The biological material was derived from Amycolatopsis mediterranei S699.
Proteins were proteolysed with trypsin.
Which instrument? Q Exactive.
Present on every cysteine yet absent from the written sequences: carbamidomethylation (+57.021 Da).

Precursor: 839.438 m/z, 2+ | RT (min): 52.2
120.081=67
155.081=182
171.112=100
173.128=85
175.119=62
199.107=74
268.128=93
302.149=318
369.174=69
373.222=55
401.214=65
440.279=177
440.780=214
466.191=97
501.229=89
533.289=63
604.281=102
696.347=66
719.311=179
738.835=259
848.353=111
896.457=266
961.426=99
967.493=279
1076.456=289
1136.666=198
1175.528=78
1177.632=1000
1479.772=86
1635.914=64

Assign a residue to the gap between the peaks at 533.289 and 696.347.
Between the peaks lies a gap of 163.058, matching tyrosine (Y), for which the residue mass is 163.063.

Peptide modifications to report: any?
None to report.

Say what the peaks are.
| m/z | ion |
|---|---|
| 175.119 | y1 +R |
| 533.289 | y4 +AWT |
| 696.347 | y5 +Y |
| 896.457 | y7 +SI |
| 967.493 | y8 +A |
| 1177.632 | y10 +PI |
| 1479.772 | y13 +STN |
| 199.107 | b2 +PT |
| 501.229 | b5 +STN |
| 268.128 | b3-H2O |
| 369.174 | b4-H2O |
| 171.112 | a2 |

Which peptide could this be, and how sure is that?
PTSTNPIASIYAWTR
Estimated confidence: almost certain

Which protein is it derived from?
Isocitrate dehydrogenase [NADP] (RAM_04255, A0A9R0U699), residues 324 to 338.

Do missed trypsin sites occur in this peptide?
Count: 0.